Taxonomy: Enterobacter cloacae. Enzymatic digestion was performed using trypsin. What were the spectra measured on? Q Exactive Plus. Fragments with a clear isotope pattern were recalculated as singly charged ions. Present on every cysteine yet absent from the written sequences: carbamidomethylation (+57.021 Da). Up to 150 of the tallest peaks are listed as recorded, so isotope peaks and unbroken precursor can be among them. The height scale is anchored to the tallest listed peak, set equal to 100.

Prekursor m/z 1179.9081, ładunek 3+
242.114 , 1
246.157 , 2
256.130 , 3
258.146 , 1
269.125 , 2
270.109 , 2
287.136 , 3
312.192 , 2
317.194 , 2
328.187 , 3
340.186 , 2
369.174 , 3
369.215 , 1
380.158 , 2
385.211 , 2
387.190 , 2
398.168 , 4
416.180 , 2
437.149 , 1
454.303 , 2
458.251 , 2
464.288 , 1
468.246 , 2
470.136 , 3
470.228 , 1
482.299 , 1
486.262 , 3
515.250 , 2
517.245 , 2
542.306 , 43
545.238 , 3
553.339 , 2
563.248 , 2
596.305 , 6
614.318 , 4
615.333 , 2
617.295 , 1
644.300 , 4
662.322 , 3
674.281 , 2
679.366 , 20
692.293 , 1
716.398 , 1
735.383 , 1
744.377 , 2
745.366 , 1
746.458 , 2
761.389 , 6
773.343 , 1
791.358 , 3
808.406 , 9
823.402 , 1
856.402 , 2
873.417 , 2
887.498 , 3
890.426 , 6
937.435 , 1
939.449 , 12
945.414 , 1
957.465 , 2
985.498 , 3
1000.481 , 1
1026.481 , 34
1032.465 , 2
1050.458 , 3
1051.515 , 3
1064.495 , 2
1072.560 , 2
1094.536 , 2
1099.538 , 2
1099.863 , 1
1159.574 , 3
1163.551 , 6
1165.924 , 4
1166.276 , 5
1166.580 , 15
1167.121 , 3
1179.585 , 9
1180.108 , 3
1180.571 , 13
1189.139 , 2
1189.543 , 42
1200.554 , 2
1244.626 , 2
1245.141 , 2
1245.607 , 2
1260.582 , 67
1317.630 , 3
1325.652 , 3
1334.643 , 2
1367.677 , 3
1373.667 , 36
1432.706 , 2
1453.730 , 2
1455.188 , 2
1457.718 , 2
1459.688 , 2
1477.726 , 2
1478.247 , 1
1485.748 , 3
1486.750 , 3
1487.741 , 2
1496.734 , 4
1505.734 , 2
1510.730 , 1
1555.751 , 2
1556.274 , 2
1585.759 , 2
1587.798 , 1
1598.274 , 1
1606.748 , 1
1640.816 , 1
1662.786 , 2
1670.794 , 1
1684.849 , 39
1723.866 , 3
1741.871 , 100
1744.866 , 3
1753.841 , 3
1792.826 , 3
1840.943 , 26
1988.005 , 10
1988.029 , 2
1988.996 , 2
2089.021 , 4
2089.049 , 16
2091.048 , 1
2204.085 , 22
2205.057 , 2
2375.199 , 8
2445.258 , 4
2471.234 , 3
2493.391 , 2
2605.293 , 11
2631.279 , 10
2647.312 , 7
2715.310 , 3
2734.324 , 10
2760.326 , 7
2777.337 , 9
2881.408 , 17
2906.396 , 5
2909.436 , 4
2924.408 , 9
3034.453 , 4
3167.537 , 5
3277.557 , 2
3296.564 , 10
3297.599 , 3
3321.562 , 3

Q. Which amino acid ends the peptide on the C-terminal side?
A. Arginine, symbol R.

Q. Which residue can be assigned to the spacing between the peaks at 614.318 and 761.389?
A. Spacing 147.071 -> phenylalanine (F), residue mass 147.068.

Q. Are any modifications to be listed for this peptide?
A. Yes. Mods: carbamylation on K11.

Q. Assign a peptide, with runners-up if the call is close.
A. VVEGTQFECLK(carb)DTFVGPTLIAYSMEHPGAAAR (0.90)

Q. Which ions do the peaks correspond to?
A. y2 = 246.16; internal GPT = 256.13; internal K(carb)D = 287.14; internal PTL = 312.19; y3 = 317.19; b3 = 328.19; y7²⁺ = 340.19; internal GPTL = 369.22; b4 = 385.21; internal VEGT = 387.19; internal EGTQ = 416.18; internal FEC = 437.15; b5-H2O = 468.25; y9²⁺ = 470.23; b5 = 486.26; y6 = 542.31; b6-H2O = 596.31; b6 = 614.32; y7 = 679.37; b7 = 761.39; y8 = 808.41; b8 = 890.43; y9 = 939.45; y19-H2O²⁺ = 985.50; y10 = 1026.48; b9 = 1050.46; b10 = 1163.55; b21-NH3²⁺ = 1166.58; y11 = 1189.54; y23²⁺ = 1244.63; y12 = 1260.58; b11-NH3 = 1317.63; b11 = 1334.64; y13 = 1373.67; y15 = 1587.80; y16 = 1684.85; y17-H2O = 1723.87; y17 = 1741.87; y18 = 1840.94; y19 = 1988.01; y19 13C = 1989.00; y20 = 2089.05; y21 = 2204.09; y22 = 2375.20; y23-NH3 = 2471.23; y24-NH3 = 2631.28; y25-NH3 = 2760.33; y25 = 2777.34; y26-H2O = 2906.40; y26 = 2924.41; y27-H2O = 3034.45; y30-H2O = 3321.56